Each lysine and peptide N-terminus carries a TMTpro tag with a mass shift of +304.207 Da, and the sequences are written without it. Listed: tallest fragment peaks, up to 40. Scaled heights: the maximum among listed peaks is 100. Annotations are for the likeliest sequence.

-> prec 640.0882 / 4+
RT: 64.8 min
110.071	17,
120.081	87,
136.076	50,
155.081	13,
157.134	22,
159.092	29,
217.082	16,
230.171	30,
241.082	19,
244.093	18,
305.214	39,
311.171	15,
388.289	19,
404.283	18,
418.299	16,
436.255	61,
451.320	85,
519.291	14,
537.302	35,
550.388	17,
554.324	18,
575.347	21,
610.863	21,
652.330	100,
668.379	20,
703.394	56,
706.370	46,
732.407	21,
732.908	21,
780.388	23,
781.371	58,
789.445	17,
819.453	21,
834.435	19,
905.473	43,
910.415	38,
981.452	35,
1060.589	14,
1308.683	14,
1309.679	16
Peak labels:
y1	451.320
y5^2+	554.324
y6^2+	610.863
y7^2+	668.379
y8^2+	732.407
b1	436.255
b2	537.302
b3	652.330
b4	781.371
b5	910.415
b6	981.452
b2-H2O	519.291
int TD	217.082
int QD	244.093
W immonium	159.092
cleaved tag	305.214
y8^2+ M+1	732.908
Best match: MTDQ(+0.98)EAIQDLWQWRK - 95%
Elemental formula: C102[13C]14H179N25[15N]4O33S
Theoretical neutral mass: 2556.3292 Da
Intensity explained: 51%
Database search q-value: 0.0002
Protein match: Nucleophosmin (NPM1, P06748)
Protein positions: 278-292
Order taken from the database: W11-R14

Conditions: Sample: Homo sapiens. Experimental condition: strain: LNCaP; material: nuclear lysate. Proteolytic enzyme: trypsin. The peptide ions were fragmented by HCD; the mass spectrometer was Orbitrap Exploris 480.